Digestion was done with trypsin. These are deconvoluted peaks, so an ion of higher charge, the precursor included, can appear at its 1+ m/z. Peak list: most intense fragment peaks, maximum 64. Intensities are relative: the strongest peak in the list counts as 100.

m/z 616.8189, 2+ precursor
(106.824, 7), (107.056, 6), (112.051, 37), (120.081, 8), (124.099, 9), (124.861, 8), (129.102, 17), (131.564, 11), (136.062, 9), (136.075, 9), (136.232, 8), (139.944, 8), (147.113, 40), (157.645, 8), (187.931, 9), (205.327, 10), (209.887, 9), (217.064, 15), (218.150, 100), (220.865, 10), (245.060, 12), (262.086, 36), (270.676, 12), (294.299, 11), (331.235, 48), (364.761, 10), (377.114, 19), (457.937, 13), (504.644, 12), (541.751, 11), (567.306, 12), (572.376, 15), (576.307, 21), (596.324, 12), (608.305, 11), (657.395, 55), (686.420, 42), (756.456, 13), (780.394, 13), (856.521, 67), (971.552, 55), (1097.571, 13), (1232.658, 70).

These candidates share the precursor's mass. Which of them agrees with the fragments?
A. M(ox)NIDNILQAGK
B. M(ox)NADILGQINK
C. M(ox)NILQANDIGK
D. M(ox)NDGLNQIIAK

Which one? D, M(ox)NDGLNQIIAK.

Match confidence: 99%
Peak assignments:
218.150	y_2+
856.521	y_8+
971.552	y_9+
331.235	y_3+
686.420	y_6+
147.113	y_1+
262.086	b_2+
377.114	b_3+
129.102	y_1-H2O+
572.376	y_5+
245.060	b_2-NH3+
608.305	p-NH3++